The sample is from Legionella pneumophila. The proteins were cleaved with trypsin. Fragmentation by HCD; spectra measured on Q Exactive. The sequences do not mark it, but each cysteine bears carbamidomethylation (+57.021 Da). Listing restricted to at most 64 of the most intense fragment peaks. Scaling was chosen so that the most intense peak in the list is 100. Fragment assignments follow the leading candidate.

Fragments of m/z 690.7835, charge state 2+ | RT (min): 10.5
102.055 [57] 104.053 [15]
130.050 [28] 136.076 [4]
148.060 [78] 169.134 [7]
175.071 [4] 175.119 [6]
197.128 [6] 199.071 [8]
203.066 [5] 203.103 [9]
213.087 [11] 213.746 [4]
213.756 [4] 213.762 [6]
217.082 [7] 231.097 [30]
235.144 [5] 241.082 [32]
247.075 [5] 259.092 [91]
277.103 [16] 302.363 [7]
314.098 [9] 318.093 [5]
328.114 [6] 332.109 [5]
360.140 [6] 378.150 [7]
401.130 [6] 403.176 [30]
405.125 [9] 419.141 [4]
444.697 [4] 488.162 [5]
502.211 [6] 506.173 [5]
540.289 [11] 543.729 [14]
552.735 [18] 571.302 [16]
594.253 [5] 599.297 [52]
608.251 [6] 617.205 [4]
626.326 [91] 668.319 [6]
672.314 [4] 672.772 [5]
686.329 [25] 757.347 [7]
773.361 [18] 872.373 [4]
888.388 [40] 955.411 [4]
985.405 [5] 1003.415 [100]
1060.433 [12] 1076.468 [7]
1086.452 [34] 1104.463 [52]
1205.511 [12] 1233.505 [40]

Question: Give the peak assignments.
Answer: 148.060 -> y(1), 277.103 -> y(2), 378.150 -> y(3), 247.075 -> b(2), 403.176 -> b(3), 599.297 -> b(5), 686.329 -> b(6), 773.361 -> b(7), 888.388 -> b(8), 444.697 -> b(8)²⁺, 1003.415 -> b(9), 502.211 -> b(9)²⁺, 1104.463 -> b(10), 552.735 -> b(10)²⁺, 1233.505 -> b(11), 130.050 -> y(1)-H2O, 259.092 -> y(2)-H2O, 360.140 -> y(3)-H2O, 668.319 -> b(6)-H2O, 985.405 -> b(9)-H2O, 1086.452 -> b(10)-H2O, 543.729 -> b(10)-H2O²⁺, 608.251 -> b(11)-H2O²⁺, 571.302 -> a(5), 1076.468 -> a(10), 1205.511 -> a(11), 169.134 -> int PV-CO, 175.071 -> int SS, 197.128 -> int PV, 199.071 -> int DT-H2O, 203.066 -> int SD, 203.103 -> int TE-CO, 213.087 -> int TE-H2O, 217.082 -> int DT, 231.097 -> int TE, 314.098 -> int DDT-H2O, 318.093 -> int SDD, 332.109 -> int DDT, 405.125 -> int SSDD, 419.141 -> int SDDT, 102.055 -> Imm-E, 104.053 -> Imm-M

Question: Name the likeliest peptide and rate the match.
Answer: MDRPVSSDDTEE (confidence 99%)

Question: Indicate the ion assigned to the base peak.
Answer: m/z 1003.415 = b(9); the first 9 residues (MDRPVSSDD), charge 1+.

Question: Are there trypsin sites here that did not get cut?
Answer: Zero missed sites.

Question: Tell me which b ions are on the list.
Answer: b2, b3, b5, b6, b7, b8, b9, b10 and b11.